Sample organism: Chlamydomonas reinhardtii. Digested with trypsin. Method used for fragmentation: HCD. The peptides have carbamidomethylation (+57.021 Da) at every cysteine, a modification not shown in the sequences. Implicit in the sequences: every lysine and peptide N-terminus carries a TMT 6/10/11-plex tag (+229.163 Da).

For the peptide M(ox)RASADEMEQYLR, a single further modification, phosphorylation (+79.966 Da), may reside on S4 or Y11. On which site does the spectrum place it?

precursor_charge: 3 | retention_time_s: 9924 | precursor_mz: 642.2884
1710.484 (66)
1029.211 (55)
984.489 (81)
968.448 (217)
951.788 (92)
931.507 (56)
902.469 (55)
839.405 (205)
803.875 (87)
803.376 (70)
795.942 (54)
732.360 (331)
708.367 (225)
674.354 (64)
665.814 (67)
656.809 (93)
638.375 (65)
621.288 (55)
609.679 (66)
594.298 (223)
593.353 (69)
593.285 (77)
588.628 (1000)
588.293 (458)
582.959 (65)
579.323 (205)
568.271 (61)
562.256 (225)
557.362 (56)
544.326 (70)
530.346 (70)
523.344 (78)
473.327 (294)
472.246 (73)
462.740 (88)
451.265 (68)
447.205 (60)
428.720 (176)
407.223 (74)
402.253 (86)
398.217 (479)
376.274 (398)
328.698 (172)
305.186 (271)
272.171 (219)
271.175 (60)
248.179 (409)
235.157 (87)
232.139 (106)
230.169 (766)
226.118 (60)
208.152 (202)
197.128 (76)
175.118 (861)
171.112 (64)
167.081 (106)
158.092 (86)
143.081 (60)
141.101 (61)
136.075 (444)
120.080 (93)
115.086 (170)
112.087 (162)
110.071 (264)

The ions y5 at 708.367, y6 at 839.405 and y7 at 968.448 fit S4 and not Y11. site: S4 | peptide: M(ox)RAS(ph)ADEMEQYLR.

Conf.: near certain
Fragment ions:
* 112.087 = imm R-NH3
* 136.075 = imm Y
* 158.092 = y1-NH3
* 175.118 = y1
* 230.169 = intact tag
* 271.175 = y2-NH3
* 451.265 = y3
* 579.323 = y4
* 708.367 = y5
* 839.405 = y6
* 968.448 = y7